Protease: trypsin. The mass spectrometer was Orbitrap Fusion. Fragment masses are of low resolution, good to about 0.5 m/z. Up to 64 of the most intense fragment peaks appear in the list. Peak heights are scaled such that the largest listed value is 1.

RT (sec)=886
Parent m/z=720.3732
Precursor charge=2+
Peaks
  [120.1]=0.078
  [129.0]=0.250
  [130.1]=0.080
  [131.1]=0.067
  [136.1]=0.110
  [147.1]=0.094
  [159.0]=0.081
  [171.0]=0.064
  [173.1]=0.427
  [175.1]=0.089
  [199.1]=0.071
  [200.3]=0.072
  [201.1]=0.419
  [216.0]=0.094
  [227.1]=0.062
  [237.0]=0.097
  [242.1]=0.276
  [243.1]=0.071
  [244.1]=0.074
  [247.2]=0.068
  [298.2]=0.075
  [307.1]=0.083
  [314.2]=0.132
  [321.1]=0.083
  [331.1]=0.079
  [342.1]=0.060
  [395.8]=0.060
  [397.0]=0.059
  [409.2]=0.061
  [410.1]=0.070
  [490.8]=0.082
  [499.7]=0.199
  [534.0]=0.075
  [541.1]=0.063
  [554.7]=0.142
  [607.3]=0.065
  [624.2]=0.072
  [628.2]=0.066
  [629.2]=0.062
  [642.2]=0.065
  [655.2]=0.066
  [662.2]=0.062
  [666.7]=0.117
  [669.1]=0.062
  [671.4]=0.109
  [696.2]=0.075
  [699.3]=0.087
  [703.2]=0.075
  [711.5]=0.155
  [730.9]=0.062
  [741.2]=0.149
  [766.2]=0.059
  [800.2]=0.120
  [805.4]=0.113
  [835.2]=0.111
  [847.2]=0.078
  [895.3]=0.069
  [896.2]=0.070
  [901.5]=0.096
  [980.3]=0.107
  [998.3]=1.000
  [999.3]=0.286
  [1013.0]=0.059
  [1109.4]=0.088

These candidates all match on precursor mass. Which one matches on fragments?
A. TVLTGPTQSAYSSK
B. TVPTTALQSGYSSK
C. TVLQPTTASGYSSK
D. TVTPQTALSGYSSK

Option C. A count of matched b and y ions gives 5 for A, 6 for B, 12 for C and 7 for D.

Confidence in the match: secure
Labelled peaks:
998.3  y10+
173.1  a2+
201.1  b2+
999.3  y10+ 13C
129.0  y1-H2O+
499.7  y10++
711.5  precursor-H2O++
741.2  b7+
314.2  b3+
800.2  y8+
136.1  Imm-Y
901.5  y9+
147.1  y1+
216.0  y2-H2O+
1109.4  y11-NH3+
699.3  y7+
321.1  y3+
490.8  y10-H2O++
628.2  y6+
541.1  y5+